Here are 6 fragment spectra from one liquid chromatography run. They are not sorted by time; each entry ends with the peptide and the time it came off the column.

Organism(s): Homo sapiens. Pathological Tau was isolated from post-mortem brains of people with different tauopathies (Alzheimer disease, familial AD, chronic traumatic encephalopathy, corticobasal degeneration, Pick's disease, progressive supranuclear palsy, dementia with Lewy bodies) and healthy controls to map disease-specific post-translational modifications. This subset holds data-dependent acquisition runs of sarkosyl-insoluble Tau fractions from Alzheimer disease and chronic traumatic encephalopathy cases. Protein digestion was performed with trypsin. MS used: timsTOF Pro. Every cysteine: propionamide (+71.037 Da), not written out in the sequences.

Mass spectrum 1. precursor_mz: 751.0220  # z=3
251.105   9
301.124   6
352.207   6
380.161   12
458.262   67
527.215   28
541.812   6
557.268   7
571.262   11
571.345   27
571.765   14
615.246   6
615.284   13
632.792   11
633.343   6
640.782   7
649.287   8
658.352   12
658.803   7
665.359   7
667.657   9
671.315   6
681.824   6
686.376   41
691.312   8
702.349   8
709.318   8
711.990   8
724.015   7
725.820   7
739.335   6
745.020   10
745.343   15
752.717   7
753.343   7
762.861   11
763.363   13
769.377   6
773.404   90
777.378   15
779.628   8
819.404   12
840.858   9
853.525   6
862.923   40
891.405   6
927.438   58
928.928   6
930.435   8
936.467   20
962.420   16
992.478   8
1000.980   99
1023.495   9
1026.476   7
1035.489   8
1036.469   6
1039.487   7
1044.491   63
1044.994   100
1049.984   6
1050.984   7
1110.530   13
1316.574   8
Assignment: YSFESIREESSYSDIPDVK (confidence 99%)
Fragment annotation:
- 251.105: b(2)+
- 380.161: b(3)-H2O+
- 458.262: y(4)+
- 527.215: b(4)+
- 571.262: b(9)++
- 571.345: y(5)+
- 571.765: b(9)++ iso1
- 649.287: b(11)-H2O++
- 667.657: y(17)+++
- 686.376: y(6)+
- 709.318: b(6)-H2O+
- 745.020: p-H2O+++
- 745.343: p-NH3+++
- 762.861: y(13)++
- 763.363: y(13)++ iso1
- 773.404: y(7)+
- 819.404: y(14)++
- 840.858: b(14)++
- 862.923: y(15)++
- 927.438: y(16)++
- 936.467: y(8)+
- 1000.980: y(17)++
- 1023.495: y(9)+
- 1035.489: y(18)-H2O++
- 1044.491: y(18)++
- 1044.994: y(18)++ iso1
- 1110.530: y(10)+
tR = 64.3 min

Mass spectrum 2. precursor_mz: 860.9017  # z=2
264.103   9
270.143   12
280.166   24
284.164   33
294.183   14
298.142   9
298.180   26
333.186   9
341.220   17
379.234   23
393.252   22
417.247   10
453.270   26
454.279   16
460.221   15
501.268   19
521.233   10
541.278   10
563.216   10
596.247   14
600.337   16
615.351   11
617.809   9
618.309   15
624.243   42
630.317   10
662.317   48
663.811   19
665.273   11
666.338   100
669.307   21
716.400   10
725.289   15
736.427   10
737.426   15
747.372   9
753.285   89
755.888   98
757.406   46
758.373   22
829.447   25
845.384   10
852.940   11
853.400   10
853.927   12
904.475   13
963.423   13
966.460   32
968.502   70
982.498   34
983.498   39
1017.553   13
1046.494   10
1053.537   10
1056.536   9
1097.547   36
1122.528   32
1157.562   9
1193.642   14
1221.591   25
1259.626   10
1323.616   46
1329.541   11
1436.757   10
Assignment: [-17.0265]-QYDPHEPISYDVFK (confidence 99%)
Fragment annotation:
- 294.183: y(2)+
- 393.252: y(3)+
- 596.247: a(5)+
- 617.809: y(10)++
- 624.243: b(5)+
- 666.338: y(11)++
- 725.289: a(6)+
- 753.285: b(6)+
- 758.373: y(6)+
- 963.423: b(8)+
- 968.502: y(8)+
- 1097.547: y(9)+
tR = 72.3 min

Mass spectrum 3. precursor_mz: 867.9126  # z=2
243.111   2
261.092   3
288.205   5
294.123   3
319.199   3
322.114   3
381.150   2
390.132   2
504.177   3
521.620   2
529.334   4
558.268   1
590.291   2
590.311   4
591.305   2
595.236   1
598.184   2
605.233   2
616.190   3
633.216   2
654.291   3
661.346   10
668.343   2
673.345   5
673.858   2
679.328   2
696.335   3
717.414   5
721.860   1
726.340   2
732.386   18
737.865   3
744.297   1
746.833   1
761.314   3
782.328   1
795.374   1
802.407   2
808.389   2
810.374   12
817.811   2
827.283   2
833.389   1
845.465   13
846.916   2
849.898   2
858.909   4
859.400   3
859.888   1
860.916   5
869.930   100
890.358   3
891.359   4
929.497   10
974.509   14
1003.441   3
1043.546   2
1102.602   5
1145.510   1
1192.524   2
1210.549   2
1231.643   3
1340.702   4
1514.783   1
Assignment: MEENEKELAACQLR (confidence 99%)
Fragment annotation:
- 261.092: b(2)+
- 288.205: y(2)+
- 390.132: b(3)+
- 504.177: b(4)+
- 590.311: y(4)+
- 616.190: b(5)-NH3+
- 633.216: b(5)+
- 661.346: y(5)+
- 673.345: y(11)++
- 732.386: y(6)+
- 737.865: y(12)++
- 744.297: b(6)-NH3+
- 761.314: b(6)+
- 845.465: y(7)+
- 858.909: p-H2O++
- 859.400: p-NH3++
- 890.358: b(7)+
- 974.509: y(8)+
- 1003.441: b(8)+
- 1102.602: y(9)+
- 1145.510: b(10)+
- 1231.643: y(10)+
tR = 34.2 min

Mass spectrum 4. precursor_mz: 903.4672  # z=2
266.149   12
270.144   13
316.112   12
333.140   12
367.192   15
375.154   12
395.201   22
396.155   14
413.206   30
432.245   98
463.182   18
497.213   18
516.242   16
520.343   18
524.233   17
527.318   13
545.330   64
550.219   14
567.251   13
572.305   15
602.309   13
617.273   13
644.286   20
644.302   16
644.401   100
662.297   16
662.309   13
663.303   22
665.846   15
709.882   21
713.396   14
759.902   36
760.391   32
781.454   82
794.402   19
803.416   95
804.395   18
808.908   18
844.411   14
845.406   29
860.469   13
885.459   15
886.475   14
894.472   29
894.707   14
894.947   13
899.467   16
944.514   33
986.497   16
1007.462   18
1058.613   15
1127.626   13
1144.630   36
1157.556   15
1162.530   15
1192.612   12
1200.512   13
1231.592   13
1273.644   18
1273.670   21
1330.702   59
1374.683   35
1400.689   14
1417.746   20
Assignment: SLSTSGESLYHVLGLDK (confidence 99%)
Fragment annotation:
- 270.144: b(3)-H2O+
- 333.140: int. STSG
- 432.245: y(4)+
- 527.318: y(5)-H2O+
- 545.330: y(5)+
- 644.286: b(7)-H2O+
- 644.401: y(6)+
- 662.297: b(7)+
- 665.846: y(12)++
- 759.902: y(14)++
- 781.454: y(7)+
- 794.402: y(15)-H2O++
- 803.416: y(15)++
- 844.411: b(9)-H2O+
- 894.472: p-H2O++
- 894.947: p-NH3++
- 944.514: y(8)+
- 1007.462: b(10)-H2O+
- 1127.626: y(10)-NH3+
- 1144.630: y(10)+
- 1162.530: b(11)+
- 1273.670: y(11)+
- 1330.702: y(12)+
- 1374.683: b(13)+
- 1400.689: y(13)-NH3+
- 1417.746: y(13)+
tR = 74.7 min

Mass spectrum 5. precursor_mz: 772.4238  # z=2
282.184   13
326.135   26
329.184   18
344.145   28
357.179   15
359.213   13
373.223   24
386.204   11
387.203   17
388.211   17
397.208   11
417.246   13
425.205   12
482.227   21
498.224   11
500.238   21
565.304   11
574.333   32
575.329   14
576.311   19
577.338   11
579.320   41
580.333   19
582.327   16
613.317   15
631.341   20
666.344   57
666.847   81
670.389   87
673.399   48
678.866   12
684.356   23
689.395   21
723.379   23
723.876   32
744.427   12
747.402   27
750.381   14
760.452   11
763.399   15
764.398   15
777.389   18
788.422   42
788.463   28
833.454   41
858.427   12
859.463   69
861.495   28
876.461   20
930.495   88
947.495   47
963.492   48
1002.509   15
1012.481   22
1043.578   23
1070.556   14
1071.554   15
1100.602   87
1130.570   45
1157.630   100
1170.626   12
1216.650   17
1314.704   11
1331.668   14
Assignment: VLCPINYPLSPTR (confidence 99%)
Fragment annotation:
- 359.213: a(3)+
- 373.223: y(3)+
- 387.203: b(3)+
- 579.320: y(10)++
- 666.344: y(11)++
- 666.847: y(11)++ iso1
- 670.389: y(6)+
- 833.454: y(7)+
- 947.495: y(8)+
- 1157.630: y(10)+
- 1331.668: y(11)+
Probable second peptide in the scan: EVDVGLAADVGTLQR [z=2] - b(3)+ 344.145, b(5)+ 500.238, y(5)+ 574.333, b(6)+ 613.317, y(6)+ 673.399, b(7)+ 684.356, y(7)+ 788.422, y(8)+ 859.463, y(9)+ 930.495, y(11)+ 1100.602, y(13)+ 1314.704
tR = 64.9 min

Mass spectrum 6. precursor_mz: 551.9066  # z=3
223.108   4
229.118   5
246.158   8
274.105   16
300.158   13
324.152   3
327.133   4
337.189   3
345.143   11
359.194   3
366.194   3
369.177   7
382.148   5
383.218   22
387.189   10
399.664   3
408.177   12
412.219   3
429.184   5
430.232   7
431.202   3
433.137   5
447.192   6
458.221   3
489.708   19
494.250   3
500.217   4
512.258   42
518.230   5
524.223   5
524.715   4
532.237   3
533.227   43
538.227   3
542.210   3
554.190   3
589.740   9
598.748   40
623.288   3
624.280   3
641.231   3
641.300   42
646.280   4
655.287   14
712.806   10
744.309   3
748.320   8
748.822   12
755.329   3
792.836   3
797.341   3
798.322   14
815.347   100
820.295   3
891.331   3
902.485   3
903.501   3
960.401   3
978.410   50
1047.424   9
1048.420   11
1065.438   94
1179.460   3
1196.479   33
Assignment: ASADLMSYCEEHAR (confidence 99%)
Fragment annotation:
- 229.118: int. DL
- 246.158: y(2)+
- 274.105: int. SAD
- 300.158: int. ADL
- 327.133: b(4)-H2O+
- 345.143: b(4)+
- 366.194: y(3)-NH3+
- 383.218: y(3)+
- 387.189: int. SADL
- 399.664: y(6)-NH3++
- 408.177: y(6)++
- 430.232: a(5)+
- 433.137: int. CEE
- 447.192: int. DLMS
- 458.221: b(5)+
- 489.708: y(7)++
- 494.250: y(4)-H2O+
- 512.258: y(4)+
- 524.223: y(8)-H2O++
- 524.715: y(8)-NH3++
- 533.227: y(8)++
- 554.190: int. SYCE
- 589.740: y(9)-H2O++
- 598.748: y(9)++
- 623.288: y(5)-H2O+
- 624.280: y(5)-NH3+
- 641.300: y(5)+
- 646.280: y(10)-H2O++
- 655.287: y(10)++
- 712.806: y(11)++
- 748.320: y(12)++
- 748.822: y(12)++ iso1
- 797.341: y(6)-H2O+
- 798.322: y(6)-NH3+
- 815.347: y(6)+
- 960.401: y(7)-H2O+
- 978.410: y(7)+
- 1047.424: y(8)-H2O+
- 1048.420: y(8)-NH3+
- 1065.438: y(8)+
- 1179.460: y(9)-NH3+
- 1196.479: y(9)+
tR = 36.4 min